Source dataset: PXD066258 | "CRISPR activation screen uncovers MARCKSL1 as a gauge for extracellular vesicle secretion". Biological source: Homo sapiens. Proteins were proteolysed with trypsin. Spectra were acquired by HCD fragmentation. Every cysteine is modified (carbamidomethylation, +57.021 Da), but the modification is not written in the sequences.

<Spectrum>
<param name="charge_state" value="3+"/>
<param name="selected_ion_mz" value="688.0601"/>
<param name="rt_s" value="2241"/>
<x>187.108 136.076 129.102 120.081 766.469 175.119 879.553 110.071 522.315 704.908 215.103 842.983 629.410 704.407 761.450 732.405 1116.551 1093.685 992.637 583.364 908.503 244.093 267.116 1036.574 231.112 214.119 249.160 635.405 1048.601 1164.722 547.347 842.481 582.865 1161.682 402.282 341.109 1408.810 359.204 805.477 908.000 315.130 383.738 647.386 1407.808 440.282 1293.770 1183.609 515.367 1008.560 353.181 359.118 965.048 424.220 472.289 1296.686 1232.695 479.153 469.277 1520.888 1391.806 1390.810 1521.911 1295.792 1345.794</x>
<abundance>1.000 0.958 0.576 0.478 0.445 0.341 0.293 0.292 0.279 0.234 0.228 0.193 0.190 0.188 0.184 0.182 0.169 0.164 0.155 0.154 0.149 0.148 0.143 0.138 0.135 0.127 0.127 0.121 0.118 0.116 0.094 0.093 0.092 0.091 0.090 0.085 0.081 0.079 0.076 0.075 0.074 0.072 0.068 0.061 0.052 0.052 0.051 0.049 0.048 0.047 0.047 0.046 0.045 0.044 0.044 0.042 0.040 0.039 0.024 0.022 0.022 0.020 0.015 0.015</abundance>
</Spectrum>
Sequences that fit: {"IVQQIAILM(+15.99)GCAILPHLR": "90%"}
Molecular formula: C92H160N26O23S2
Calculated mass: 2061.1591 Da
Precursor mass error: -0.3 ppm
Source protein: Splicing factor 3B subunit 1 (SF3B1, O75533)
Protein positions: 667-684
Species: Homo sapiens
Observed mass: 2061.158 Da
Fragment assignments: 110.071 [Imm-H], 175.119 [y1], 469.277 [b4], 522.315 [y4], 635.405 [y5], 732.405 [y13-17(2+)], 1036.574 [y9], 1183.609 [y10], 1232.695 [y11-64], 1296.686 [y11]